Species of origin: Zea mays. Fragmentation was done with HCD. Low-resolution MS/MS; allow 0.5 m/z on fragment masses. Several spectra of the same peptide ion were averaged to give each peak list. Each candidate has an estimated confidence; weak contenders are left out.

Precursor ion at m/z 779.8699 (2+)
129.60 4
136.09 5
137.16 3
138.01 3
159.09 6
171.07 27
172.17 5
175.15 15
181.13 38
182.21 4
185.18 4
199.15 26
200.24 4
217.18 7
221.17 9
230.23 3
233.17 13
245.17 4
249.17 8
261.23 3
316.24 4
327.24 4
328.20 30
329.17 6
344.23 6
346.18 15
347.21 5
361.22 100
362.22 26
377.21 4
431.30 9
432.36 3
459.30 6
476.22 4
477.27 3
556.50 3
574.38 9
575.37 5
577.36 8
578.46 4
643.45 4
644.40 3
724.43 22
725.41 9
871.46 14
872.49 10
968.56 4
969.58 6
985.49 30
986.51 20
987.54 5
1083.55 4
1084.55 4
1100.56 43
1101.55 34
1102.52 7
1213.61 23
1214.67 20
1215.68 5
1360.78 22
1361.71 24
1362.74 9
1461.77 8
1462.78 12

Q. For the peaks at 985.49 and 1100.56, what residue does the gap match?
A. For a gap of 115.07, the match is aspartate (D), with residue mass 115.03.

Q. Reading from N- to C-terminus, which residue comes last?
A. R = arginine.

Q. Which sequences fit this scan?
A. PTFIDNFFTDWR (99%)

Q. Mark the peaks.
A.
361.22 y2+
1100.56 y8+
181.13 b2-H2O+
1101.55 y8+ isotope
985.49 y7+
328.20 b3-H2O+
171.07 a2+
199.15 b2+
362.22 y2+ isotope
1213.61 y9+
1360.78 y10+
724.43 y5+
986.51 y7+ isotope
1214.67 y9+ isotope
346.18 b3+
175.15 y1+
871.46 y6+
872.49 y6+ isotope
725.41 y5+ isotope
431.30 a4+
574.38 b5+
577.36 y4+
1461.77 y11+
344.23 y2-NH3+
459.30 b4+
159.09 imm W
476.22 y3+
968.56 y7-NH3+
578.46 y4+ isotope
1083.55 b9+